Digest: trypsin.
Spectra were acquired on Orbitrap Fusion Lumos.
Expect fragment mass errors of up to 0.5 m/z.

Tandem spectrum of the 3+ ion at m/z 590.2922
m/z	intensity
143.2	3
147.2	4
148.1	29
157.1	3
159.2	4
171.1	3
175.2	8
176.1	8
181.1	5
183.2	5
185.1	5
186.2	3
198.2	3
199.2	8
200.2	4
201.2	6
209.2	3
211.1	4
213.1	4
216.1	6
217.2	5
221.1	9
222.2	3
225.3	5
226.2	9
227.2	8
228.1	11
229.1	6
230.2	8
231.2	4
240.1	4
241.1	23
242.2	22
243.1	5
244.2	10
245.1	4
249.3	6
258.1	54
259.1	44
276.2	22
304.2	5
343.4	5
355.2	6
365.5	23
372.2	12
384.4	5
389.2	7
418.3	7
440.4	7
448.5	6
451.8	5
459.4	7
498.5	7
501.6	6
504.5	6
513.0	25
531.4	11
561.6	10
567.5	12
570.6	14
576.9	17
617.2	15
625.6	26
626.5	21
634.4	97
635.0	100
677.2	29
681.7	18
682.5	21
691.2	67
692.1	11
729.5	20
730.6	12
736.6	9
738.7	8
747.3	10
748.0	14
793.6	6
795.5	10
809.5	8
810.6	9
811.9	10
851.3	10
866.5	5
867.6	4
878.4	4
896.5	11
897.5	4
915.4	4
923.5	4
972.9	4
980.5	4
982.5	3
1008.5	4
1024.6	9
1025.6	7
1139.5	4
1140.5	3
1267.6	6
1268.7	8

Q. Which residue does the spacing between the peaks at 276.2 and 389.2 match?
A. The difference is 113.0, which corresponds to leucine or isoleucine (L/I), residue mass 113.1.

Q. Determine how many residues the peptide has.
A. It contains 15 residues.

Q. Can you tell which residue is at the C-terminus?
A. Glutamate, written E.

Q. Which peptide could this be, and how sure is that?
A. KPFGHNQSQQDILQE
Reliability: 99%

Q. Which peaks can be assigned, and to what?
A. 148.1 y1, 198.2 a2, 209.2 b2-NH3, 226.2 b2, 258.1 y2-H2O, 276.2 y2, 372.2 y3-NH3, 389.2 y3, 513.0 b9(2+), 567.5 b5, 576.9 b10(2+), 617.2 y5, 634.4 b11(2+), 691.2 b12(2+), 747.3 b13(2+), 809.5 b7, 811.9 b14(2+) or y14-H2O(2+), 896.5 b8, 897.5 b8 isotope, 1024.6 b9, 1025.6 b9 isotope, 1267.6 b11

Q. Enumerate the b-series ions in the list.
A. b2, b5, b7, b8, b9, b10, b11, b12 and b13.

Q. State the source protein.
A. Serine/threonine-protein kinase tousled-like 1 (TLK1, Q9UKI8), residues 672 to 686 (not unique: other genes encoding it, 1).

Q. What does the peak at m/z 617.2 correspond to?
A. m/z 617.2: y5, the last 5 residues (DILQE), charge 1+.

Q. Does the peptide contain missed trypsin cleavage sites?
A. Missed cleavages: none.